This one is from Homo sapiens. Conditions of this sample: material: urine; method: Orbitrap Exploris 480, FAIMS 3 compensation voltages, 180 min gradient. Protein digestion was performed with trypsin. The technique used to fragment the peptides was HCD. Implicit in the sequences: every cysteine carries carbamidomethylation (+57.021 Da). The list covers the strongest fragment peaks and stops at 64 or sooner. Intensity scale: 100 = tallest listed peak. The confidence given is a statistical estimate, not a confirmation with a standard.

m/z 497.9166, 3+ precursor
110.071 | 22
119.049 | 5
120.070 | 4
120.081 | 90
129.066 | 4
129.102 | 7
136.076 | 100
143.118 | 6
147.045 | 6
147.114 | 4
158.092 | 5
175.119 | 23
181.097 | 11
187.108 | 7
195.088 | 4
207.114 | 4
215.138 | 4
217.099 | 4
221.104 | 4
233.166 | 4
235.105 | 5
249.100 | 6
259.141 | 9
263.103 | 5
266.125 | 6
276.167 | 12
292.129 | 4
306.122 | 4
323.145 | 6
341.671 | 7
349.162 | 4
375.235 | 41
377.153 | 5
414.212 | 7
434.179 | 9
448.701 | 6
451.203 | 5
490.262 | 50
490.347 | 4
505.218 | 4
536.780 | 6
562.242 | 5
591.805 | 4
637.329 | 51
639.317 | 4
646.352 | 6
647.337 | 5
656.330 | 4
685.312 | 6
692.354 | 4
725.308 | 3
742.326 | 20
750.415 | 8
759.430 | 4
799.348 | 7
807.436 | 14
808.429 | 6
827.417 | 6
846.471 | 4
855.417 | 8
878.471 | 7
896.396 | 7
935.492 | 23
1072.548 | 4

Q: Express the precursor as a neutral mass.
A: Evaluating 3 × (m/z − 1.00728) gives 1490.728 Da.

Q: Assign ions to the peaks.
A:
- 136.076: imm. Y
- 120.081: imm. F
- 637.329: y5
- 490.262: y4
- 375.235: y3
- 935.492: y9
- 175.119: y1
- 110.071: imm. H
- 742.326: b7
- 807.436: y7
- 276.167: y2
- 259.141: y2-NH3
- 855.417: b8
- 750.415: y6
- 878.471: y8
- 323.145: internal QHG
- 827.417: a8
- 266.125: internal QH
- 536.780: y10 2+
- 451.203: internal QQHG
- 158.092: y1-NH3
- 235.105: internal FD-CO
- 263.103: internal FD
- 292.129: b2
- 591.805: y11-H2O 2+
- 1072.548: y10
- 129.066: internal GA
- 195.088: internal HG
- 656.330: y12-NH3 2+

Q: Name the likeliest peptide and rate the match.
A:
1. YQQHGAGLFDVTR - 0.99